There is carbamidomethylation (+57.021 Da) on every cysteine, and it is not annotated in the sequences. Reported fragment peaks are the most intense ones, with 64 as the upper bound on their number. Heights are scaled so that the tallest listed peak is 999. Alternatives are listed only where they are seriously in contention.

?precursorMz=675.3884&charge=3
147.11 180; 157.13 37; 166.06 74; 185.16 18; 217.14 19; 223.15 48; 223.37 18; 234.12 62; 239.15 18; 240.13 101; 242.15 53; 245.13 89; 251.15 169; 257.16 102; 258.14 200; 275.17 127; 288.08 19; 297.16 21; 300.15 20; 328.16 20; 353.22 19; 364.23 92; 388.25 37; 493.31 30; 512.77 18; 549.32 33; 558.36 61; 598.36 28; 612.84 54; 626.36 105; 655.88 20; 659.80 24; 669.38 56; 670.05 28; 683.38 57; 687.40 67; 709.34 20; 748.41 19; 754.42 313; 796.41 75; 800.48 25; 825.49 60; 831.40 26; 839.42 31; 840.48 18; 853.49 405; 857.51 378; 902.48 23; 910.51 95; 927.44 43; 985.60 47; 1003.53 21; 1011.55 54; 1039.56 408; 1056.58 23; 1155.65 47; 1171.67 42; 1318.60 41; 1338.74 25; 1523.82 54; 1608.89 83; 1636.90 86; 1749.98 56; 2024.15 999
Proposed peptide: AIDRAVGAVGEKGLEGLLQK [99%]
Modified residues: none
Formula: C88H154N26O28
Calculated monoisotopic mass: 2023.1426 Da
Mass error: +0.4 ppm
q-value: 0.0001
Protein: Putative thioredoxin (trxA1, A0A060HL08)
Location: 92-111
Species: Nitrososphaera viennensis
Measured neutral mass: 2023.143 Da
Peak labels: y1 (147.11), a2 (157.13), internal LQ (242.15), y2-H2O (257.16), y2-NH3 (258.14), y2 (275.17), b3 (300.15), y3 (388.25), y9 2+ (493.31), y10-NH3 2+ (549.32), y5 (558.36), b13 2+ (612.84), b6 (626.36), b14 2+ (669.38), b7 (683.38), y6 (687.40), b8 (754.42), y7 (800.48), a9 (825.49), y8-NH3 (840.48), b9 (853.49), y8 (857.51), b10 (910.51), y9 (985.60), a11 (1011.55), b11 (1039.56), y11 (1171.67), b16 (1523.82), b17 (1636.90), b18 (1749.98), precursor (2024.15)

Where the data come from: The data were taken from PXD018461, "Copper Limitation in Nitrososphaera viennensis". The sample was prepared from Nitrososphaera viennensis EN76. Recorded for this sample: strain: EN76; material: cells; treatment: copper limitation (TETA chelator); time: 13 days; extract: TRIzol protein extract. Peptides were produced with trypsin as the protease. Acquisition instrument: Q Exactive Plus. Fragments with a clear isotope pattern were recalculated as singly charged ions.